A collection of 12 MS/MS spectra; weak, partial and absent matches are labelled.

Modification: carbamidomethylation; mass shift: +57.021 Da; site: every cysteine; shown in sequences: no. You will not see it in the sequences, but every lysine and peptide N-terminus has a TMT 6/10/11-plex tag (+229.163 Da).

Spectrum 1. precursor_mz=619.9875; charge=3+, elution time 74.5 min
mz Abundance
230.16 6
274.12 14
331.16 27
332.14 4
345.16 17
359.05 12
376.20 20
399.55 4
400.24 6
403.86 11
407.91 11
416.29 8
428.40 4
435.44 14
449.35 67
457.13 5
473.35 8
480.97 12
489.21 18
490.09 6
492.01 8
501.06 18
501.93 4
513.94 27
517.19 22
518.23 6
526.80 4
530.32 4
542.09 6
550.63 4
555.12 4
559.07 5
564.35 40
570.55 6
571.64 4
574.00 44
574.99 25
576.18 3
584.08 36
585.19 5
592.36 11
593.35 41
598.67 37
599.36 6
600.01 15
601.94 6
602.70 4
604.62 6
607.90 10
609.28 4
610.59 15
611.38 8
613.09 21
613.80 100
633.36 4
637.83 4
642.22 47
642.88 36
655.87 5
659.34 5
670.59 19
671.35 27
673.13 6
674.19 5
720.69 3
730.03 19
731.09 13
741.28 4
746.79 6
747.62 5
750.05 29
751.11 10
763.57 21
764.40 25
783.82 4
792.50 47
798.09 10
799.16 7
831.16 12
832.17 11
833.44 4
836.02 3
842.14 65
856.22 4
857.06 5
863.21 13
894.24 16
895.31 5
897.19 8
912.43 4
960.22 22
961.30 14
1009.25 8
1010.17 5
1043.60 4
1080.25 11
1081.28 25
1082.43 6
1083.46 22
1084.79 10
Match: EPGGGGGGVETGVGWGVR as its M+1 isotope [0.99]
Modified residues: only the fixed ones
Bond coverage: 12 of 17
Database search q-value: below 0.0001
Protein: MKIAA1232 protein (Dlg3, Q80TH1)
Location: 92-109
Organism: Mus musculus
Peak labels: y2 274.12, y3 331.16, b1 359.05, b9++ 449.35, y9++ 480.97, b10++ 513.94, y4 517.19, y4 13C 518.23, y10++ 530.32, b11++ 564.35, y5 574.00, parent-H2O+++ 613.80, b13++ 642.22, b14++ 670.59, y6 673.13, b7 741.28, y17++ 750.05, b16++ 792.50, b8 798.09, y8 831.16, b17++ 842.14, b9 897.19, y9 960.22, y9 13C 961.30

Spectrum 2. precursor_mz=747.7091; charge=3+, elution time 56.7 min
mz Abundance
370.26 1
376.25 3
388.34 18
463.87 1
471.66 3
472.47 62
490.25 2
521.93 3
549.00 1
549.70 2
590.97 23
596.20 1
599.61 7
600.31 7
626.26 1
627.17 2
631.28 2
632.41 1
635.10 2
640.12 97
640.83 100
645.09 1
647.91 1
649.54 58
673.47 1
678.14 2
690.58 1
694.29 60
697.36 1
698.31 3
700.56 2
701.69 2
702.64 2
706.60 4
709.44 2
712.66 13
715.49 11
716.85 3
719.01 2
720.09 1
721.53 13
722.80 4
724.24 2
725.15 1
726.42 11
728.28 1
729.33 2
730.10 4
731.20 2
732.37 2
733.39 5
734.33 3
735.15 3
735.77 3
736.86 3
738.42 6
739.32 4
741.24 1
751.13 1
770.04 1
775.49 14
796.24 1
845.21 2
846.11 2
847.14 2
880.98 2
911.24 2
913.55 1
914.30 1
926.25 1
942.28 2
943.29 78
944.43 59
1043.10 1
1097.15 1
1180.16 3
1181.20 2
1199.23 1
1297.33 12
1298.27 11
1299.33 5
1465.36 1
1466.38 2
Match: DQFMCGETVPAPSTNK as its M+1 isotope [0.99]
Modified residues: only the fixed ones
Bond coverage: 5 of 15
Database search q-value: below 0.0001
Protein: Diphthamide biosynthesis protein 3 (Dph3, Q8K0W9)
Location: 62-77
Organism: Mus musculus
Peak labels: y5++ 388.34, y7++ 472.47, y8++ 521.93, y3 or b8-H2O++ 590.97, b8++ 599.61, b9-H2O++ 640.12, b9++ 649.54, y4 678.14, y5 775.49, y6 846.11, y7 943.29, y7 13C 944.43, b9 1297.33, b9 13C 1298.27

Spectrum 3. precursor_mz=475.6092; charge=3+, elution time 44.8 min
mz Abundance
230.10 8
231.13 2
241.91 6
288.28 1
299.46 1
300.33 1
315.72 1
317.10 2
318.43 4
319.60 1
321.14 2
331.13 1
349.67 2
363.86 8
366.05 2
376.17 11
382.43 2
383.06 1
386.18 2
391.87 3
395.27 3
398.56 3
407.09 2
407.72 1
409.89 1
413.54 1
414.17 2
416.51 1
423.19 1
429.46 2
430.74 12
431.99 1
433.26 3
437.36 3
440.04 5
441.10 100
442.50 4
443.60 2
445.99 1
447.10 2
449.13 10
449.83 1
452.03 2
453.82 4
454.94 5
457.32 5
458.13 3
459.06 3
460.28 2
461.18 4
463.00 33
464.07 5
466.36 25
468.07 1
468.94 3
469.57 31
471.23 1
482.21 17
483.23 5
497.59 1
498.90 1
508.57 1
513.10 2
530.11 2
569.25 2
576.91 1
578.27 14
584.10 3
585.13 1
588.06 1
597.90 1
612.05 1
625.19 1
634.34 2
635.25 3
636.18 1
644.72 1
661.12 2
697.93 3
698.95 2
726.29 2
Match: unknown

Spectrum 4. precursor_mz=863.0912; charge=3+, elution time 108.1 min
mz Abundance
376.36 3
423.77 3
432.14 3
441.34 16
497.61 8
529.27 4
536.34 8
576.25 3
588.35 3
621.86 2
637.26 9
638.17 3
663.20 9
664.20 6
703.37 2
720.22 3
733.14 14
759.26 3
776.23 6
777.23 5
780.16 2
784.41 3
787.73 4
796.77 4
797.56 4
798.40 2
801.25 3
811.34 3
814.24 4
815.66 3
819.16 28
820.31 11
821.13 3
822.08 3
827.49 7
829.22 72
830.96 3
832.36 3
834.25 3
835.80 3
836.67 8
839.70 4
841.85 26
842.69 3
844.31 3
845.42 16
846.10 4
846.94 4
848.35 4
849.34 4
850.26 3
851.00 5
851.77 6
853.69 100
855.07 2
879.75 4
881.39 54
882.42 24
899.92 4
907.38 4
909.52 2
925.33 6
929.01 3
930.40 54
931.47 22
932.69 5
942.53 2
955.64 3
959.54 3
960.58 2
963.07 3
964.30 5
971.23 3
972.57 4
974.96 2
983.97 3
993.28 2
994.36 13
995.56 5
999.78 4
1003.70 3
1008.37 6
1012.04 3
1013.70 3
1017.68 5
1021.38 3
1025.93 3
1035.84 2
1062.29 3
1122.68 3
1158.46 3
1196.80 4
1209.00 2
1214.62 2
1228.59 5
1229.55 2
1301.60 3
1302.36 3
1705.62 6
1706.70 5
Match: GEWNDVPCNYQLPFTCK as its M+1 isotope [0.99]
Modified residues: only the fixed ones
Bond coverage: 8 of 16
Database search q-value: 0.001
Protein: Aggrecan core protein (Acan, Q61282)
Location: 2027-2043
Organism: Mus musculus
Peak labels: y5++ 441.34, y2 536.34, y3 637.26, y3 13C 638.17, b10++ 733.14, y4 784.41, y11++ 829.22, b12++ 853.69, y5 881.39, y5 13C 882.42, b6 930.40, b6 13C 931.47, y6 994.36, y7 1122.68, b9 1301.60, b12 1705.62, b12 13C 1706.70

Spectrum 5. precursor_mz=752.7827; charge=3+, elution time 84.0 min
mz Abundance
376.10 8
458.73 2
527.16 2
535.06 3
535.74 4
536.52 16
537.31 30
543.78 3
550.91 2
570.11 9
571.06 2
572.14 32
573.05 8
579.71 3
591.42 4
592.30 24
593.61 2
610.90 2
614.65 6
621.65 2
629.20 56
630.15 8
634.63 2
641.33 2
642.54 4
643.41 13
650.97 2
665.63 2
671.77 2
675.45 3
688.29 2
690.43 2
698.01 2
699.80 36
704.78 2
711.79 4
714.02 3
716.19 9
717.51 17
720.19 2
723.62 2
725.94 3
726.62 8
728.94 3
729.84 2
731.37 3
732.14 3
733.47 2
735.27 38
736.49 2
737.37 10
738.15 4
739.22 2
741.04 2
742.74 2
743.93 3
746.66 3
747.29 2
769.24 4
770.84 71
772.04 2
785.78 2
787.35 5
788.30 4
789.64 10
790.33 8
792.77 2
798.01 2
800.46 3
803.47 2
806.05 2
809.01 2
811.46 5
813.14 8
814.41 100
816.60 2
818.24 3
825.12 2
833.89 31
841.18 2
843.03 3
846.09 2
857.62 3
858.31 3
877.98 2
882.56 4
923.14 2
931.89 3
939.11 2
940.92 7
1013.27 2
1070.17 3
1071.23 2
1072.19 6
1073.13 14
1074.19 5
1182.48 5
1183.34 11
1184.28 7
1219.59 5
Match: TAATTAAVVAAAGIAASGPVK [0.99]
Modified residues: only the fixed ones
Precursor mass error: +0.4 ppm
Bond coverage: 7 of 20
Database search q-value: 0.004
Protein: Microtubule-associated protein 1B (Map1b, P14873)
Location: 798-818
Organism: Mus musculus
Peptide ends: one end was not made by the enzyme
Peak labels: y1 376.10, b11-H2O++ 570.11, y3 572.14, y3 13C 573.05, y4 629.20, y4 13C 630.15, b13++ 643.41, b14++ 699.80, y5 716.19, b15++ 735.27, y6-H2O 769.24, b16++ 770.84, y6 787.35, b17++ 814.41, b18-H2O++ 833.89, y7 858.31

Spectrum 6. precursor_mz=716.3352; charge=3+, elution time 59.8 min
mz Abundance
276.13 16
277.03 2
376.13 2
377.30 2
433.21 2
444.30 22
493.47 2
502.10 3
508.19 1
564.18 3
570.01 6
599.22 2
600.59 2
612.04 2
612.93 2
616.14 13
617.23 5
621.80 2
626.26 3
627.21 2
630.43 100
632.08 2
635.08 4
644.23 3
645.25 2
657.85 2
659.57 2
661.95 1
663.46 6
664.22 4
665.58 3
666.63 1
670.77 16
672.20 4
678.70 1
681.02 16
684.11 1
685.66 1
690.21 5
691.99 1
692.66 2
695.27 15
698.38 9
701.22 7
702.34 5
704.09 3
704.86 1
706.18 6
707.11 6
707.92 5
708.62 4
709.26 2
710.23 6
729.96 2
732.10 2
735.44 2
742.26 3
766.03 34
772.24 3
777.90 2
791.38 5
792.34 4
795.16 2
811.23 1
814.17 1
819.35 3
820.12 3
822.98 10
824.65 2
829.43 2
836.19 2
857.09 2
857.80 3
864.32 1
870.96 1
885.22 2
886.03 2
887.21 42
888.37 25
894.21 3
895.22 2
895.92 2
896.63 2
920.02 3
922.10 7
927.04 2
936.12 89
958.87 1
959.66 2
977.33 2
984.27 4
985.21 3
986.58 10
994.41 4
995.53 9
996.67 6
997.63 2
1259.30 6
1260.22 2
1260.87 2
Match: FMYTDWADRDNPETR as its M+1 isotope [0.99]
Modified residues: only the fixed ones
Bond coverage: 6 of 14
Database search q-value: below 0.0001
Peak labels: y2 276.13, y7++ 444.30, y4 502.10, y5 616.14, y5 13C 617.23, y10++ or b8++ 630.43, b10++ 766.03, b4 772.24, b11++ 822.98, y7 or b5 887.21, b13++ 936.12, b14++ 986.58

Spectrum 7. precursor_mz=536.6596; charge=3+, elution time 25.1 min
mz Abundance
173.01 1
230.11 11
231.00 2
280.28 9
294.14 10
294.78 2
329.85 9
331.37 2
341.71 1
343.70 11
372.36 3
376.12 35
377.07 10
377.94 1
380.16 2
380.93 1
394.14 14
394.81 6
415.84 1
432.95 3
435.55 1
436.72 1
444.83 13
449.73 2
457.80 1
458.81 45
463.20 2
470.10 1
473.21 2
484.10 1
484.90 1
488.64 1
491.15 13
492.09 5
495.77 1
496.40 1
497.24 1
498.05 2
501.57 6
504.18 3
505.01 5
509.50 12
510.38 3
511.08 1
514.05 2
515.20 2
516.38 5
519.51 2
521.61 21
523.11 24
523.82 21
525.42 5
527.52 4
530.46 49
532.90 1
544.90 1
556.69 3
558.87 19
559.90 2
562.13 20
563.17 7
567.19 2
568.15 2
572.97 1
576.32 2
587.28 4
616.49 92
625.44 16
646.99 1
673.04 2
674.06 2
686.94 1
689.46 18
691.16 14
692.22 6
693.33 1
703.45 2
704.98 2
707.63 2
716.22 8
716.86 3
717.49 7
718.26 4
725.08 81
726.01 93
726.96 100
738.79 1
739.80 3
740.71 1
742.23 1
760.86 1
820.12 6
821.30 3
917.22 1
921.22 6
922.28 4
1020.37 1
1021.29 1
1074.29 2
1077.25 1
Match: KVTEEADK as its M+1 isotope [0.99]
Modified residues: only the fixed ones
Bond coverage: 7 of 7
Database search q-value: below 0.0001
Protein: Dystonin (Dst, Q91ZU6)
Location: 6159-6166
Organism: Mus musculus
Peak labels: b1++ 294.14, b2++ 343.70, y1 376.12, y1 13C 377.07, b3++ 394.14, b4++ 458.81, y2 491.15, y2 13C 492.09, b5++ 523.11, parent-H2O+++ 530.46, b6++ 558.87, y3 562.13, y3 13C 563.17, b1 587.28, b7++ 616.49, y4 691.16, y4 13C 692.22, y5 820.12, y5 13C 821.30, y6 921.22, y6 13C 922.28

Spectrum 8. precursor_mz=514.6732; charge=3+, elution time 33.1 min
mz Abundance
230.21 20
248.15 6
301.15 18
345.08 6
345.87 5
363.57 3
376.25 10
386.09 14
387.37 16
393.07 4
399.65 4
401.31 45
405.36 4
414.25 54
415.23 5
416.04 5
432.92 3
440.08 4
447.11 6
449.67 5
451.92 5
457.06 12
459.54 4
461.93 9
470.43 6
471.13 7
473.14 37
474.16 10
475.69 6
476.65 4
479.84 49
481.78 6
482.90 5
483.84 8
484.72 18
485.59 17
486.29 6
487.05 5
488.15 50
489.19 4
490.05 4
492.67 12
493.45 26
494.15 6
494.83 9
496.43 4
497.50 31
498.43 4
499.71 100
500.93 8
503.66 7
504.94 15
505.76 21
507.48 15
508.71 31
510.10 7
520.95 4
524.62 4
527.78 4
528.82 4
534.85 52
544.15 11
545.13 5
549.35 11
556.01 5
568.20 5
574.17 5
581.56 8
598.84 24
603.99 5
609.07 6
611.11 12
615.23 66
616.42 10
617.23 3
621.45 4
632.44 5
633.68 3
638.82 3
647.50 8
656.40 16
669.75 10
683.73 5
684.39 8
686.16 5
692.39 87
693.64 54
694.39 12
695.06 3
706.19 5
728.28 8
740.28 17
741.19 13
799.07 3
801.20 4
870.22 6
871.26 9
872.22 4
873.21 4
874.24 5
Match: DVKPVAPK as its M+1 isotope [0.98]
Modified residues: only the fixed ones
Bond coverage: 6 of 7
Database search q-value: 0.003
Protein: Cyclin-dependent kinase 12 (Cdk12, Q14AX6)
Location: 499-506
Organism: Mus musculus
Peak labels: y1 376.25, b3++ 401.31, y2 473.14, y2 13C 474.16, b5++ 499.71, parent-H2O+++ 508.71, b6++ 534.85, y3 544.15, y3 13C 545.13, y6++ 549.35, y7++ 598.84

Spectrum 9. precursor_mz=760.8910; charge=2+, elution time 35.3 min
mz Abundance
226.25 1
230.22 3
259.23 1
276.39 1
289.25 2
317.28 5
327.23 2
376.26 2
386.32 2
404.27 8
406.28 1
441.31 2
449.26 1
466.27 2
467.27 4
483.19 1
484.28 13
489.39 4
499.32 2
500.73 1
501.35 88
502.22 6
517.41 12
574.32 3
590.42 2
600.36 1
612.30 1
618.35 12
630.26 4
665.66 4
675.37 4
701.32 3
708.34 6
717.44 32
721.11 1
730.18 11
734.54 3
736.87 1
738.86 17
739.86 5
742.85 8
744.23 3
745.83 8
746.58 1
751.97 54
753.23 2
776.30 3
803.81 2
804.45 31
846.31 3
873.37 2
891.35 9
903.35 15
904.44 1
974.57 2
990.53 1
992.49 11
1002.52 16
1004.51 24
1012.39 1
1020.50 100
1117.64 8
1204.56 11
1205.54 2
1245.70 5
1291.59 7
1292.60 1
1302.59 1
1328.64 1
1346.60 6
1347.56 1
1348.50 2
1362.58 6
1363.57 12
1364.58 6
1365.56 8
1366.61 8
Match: SSLTGESEPQTR [0.99]
Modified residues: only the fixed ones
Precursor mass error: -0.4 ppm
Bond coverage: 9 of 11
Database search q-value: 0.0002
Peptide ends: one end was not made by the enzyme
Peak labels: b1 317.28, y3 or b2 404.27, y4-NH3 484.28, a3 489.39, b3-H2O 499.32, y4 501.35, y4 13C 502.22, b3 517.41, b4 618.35, y5 630.26, b5 675.37, y6 717.44, parent-H2O++ 751.97, b6 804.45, y7 846.31, b7 891.35, y8 903.35, y8 13C 904.44, a8 992.49, b8-H2O 1002.52, y9 1004.51, b8 1020.50, y10 or b9 1117.64, y11 1204.56, y11 13C 1205.54, b10 1245.70, b11 1346.60, b11 13C 1347.56

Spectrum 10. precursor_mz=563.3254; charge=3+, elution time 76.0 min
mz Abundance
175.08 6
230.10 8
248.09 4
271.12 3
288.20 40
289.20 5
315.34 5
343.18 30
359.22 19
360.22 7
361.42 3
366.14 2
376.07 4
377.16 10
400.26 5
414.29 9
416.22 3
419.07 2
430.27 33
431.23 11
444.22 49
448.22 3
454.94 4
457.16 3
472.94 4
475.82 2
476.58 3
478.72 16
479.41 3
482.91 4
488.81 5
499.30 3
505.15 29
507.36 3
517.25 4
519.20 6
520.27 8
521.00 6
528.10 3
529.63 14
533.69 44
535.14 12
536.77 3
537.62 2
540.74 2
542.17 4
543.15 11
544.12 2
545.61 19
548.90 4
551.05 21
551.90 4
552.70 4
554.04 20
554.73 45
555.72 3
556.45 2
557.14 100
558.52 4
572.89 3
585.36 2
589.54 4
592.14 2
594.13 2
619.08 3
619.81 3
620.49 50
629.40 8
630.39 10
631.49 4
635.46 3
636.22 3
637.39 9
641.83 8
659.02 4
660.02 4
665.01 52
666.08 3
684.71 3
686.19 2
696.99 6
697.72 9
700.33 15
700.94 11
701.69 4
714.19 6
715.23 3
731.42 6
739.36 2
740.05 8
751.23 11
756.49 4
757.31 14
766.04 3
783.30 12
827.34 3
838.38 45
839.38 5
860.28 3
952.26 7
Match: QVQELETSLAALR as its M+1 isotope [0.99]
Modified residues: only the fixed ones
Bond coverage: 7 of 12
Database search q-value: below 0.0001
Protein: Golgin subfamily A member 2 (Golga2, Q921M4)
Location: 431-443
Organism: Mus musculus
Peak labels: y1 175.08, y2 288.20, y3 359.22, y3 13C 360.22, y4 430.27, y4 13C 431.23, b7-H2O++ 520.27, b7++ 529.63, parent-H2O+++ 557.14, b3 585.36, b9-H2O++ 620.49, y6 630.39, y6 13C 631.49, b10++ 665.01, b11++ 700.33, y7 731.42, b12++ 757.31

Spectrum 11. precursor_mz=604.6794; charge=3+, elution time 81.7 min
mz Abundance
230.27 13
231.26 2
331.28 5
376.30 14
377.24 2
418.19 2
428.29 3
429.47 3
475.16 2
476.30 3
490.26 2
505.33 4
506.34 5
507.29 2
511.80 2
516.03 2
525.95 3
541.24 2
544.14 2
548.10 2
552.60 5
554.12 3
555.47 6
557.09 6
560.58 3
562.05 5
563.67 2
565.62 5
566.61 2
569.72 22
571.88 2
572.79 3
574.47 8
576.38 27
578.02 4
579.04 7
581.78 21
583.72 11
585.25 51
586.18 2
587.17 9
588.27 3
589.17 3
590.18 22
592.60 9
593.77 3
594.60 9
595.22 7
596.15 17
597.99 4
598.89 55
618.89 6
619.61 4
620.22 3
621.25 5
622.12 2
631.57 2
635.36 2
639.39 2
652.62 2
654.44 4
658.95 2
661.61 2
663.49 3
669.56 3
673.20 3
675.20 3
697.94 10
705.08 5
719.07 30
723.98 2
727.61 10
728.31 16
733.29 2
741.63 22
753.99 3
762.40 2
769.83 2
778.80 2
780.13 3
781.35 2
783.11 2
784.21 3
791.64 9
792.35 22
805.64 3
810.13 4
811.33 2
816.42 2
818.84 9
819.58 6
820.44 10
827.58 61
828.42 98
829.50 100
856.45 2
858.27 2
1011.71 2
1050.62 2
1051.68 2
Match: none found

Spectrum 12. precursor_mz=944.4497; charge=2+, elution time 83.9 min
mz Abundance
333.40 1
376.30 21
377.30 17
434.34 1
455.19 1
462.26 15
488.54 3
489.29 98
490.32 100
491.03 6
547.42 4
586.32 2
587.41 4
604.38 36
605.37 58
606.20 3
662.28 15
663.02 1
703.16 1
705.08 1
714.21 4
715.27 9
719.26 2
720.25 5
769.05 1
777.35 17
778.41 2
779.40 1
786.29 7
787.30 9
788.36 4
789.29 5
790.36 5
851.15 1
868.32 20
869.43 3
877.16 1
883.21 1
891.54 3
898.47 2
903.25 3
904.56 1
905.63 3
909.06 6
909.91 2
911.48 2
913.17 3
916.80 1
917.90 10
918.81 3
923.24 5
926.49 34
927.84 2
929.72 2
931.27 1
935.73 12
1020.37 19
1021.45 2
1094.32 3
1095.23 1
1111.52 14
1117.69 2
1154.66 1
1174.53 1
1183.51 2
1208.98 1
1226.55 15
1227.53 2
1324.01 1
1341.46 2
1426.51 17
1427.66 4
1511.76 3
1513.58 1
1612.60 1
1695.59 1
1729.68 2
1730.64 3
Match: FGIDDQDYQN(deam)SVTR [0.98]
Modified residues: deamidation on N10
Precursor mass error: -0.0 ppm
Bond coverage: 8 of 13
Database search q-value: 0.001
Protein: Phosphatidylinositol 5-phosphate 4-kinase type-2 beta (Pip4k2b, Q80XI4)
Location: 110-123
Organism: Mus musculus
Peak labels: y4 462.26, b3 547.42, b4 662.28, b5 777.35, b5 13C 778.41, y7 868.32, y7 13C 869.43, b6 905.63, parent-H2O++ 935.73, b7 1020.37, b7 13C 1021.45, y9-NH3 1094.32, y9-NH3 13C 1095.23, y9 1111.52, b8 1183.51, y10 1226.55, y10 13C 1227.53, y11 1341.46, b10 1426.51, b10 13C 1427.66, y13 1511.76

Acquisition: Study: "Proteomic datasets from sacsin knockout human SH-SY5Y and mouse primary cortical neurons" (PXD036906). organism=Mus musculus. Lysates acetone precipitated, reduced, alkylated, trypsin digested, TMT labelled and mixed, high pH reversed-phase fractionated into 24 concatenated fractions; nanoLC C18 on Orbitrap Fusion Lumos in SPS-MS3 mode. Proteins were proteolysed with trypsin. The experiment used CID for fragmentation. Fragment tolerance: 0.5 m/z.